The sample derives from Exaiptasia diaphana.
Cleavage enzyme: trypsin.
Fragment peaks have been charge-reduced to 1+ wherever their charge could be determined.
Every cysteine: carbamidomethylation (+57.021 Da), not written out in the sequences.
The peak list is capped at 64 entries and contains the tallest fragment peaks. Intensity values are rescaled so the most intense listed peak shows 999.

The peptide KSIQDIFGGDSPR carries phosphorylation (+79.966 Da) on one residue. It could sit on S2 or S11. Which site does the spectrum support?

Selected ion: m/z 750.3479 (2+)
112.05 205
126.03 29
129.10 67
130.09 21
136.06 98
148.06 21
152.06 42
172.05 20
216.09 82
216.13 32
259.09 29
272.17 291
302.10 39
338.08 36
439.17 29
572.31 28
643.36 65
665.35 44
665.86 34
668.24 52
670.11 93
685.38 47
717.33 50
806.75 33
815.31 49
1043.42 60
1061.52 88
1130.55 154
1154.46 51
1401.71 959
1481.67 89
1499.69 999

ion(s): y6 at 668.24, y9 at 1043.42 and b10 at 1061.52 | fits: S11 | does not fit: S2. Site = S11; peptide = KSIQDIFGGDS(+79.97)PR.

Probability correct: 99%
Peak assignments:
1499.69  precursor
272.17  y2
1130.55  b11-H3PO4
1061.52  b10
1043.42  y9
668.24  y6
1154.46  y10-NH3
717.33  y7-H3PO4
815.31  y7
685.38  b6
216.13  b2
439.17  y3
572.31  b5